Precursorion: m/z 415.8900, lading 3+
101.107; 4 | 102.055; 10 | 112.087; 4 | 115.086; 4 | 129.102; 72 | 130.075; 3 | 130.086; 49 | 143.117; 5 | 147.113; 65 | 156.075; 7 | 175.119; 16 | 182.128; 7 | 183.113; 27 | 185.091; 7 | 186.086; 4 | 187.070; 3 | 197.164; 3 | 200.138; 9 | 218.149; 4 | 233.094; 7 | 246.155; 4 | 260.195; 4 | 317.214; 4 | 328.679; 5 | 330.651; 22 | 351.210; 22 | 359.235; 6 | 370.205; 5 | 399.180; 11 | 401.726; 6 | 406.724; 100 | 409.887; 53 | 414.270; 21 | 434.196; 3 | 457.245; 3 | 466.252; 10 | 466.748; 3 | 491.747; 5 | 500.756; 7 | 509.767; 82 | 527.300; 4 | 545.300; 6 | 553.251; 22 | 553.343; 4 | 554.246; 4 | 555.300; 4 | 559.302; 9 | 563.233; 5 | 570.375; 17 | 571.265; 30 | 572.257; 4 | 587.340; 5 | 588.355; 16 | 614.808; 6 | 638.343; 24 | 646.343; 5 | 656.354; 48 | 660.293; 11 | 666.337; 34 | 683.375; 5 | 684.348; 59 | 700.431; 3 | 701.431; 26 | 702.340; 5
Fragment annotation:
509.767	y9^2+
409.887	p-H2O^3+
175.119	y1
466.252	y8^2+
102.055	imm. E
559.302	y10^2+
200.138	a2
500.756	b9^2+
359.235	y3
401.726	y7^2+
545.300	y5
491.747	b9-H2O^2+
646.343	y6
246.155	y2
527.300	y5-H2O
112.087	imm. R-NH3
457.245	y8-H2O^2+
Possible identities:
1. QVSERTGELAR - 99%
Mods: none
Theoretical neutral mass: 1244.6473 Da
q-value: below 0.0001
Protein: Redoxin domain protein (Amuc_0260, B2UMF4)
Protein's organism: Akkermansia muciniphila
Likely also present: EMRPGLK [z=2] - y1 147.113, y2 260.195, y4 414.270, y5 570.375, b5 571.265, b6 684.348

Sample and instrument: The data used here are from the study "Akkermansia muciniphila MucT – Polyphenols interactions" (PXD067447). Source organism: Akkermansia muciniphila ATCC BAA-835. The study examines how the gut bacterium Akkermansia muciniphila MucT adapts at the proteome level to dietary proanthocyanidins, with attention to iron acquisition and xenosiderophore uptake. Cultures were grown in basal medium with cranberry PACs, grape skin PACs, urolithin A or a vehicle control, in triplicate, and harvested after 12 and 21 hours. Conditions of this sample: strain: MucT (ATCC BAA-835); material: cells; medium: basal medium; treatment: vehicle control; time: 12 h. Enzymatic digestion was performed using trypsin. The peptide ions were fragmented by HCD; the mass spectrometer was Orbitrap Exploris 480.